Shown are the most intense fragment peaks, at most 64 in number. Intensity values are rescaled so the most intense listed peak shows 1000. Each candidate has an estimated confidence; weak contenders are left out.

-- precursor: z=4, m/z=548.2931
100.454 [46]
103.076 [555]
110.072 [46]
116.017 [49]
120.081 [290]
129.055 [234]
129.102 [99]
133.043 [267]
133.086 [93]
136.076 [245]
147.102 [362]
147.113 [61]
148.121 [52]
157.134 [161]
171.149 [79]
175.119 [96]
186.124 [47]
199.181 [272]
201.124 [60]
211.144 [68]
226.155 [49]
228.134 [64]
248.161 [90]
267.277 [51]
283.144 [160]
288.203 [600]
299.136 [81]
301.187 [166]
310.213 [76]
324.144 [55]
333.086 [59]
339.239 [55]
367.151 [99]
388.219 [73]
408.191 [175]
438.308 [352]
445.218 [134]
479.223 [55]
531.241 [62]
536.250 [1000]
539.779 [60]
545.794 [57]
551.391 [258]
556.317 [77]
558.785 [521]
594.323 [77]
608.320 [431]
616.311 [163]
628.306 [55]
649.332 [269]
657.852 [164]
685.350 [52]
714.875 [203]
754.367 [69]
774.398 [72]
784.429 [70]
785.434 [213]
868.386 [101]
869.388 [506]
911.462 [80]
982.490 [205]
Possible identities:
1) IM[Oxidation]SHLGPHLNVVNLLGAC[Carbamidomethyl]TK	very high
Modified residues: oxidation on M2 and carbamidomethylation on C18; Formula: C95H160N28O27S2; Precursor mass error: -0.7 ppm; Bonds covered: 11 of 19; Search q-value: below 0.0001; Organism: Mus musculus; Order not fixed by the main ion series: I1-H8, L9-N10
Fragment assignments: imm(H) (110.07), y1-H2O (129.10), imm(C(cam)) (133.04), y1 (147.11), y2 (248.16), y3 (408.19), b8^2 (445.22), y4 (479.22), y5 (536.25), b10^2 (558.79), b11^2 (608.32), y6 (649.33), b12^2 (657.85), b13^2 (714.88)

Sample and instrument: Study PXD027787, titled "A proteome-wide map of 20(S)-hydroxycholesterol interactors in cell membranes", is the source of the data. organism=Mus musculus. Conditions of this sample: strain: NIH3T3; material: cell lysate; extract: biotinylated 20(S)-hydroxycholesterol probe pulldown. Protein digestion was performed with trypsin. Fragmentation: HCD.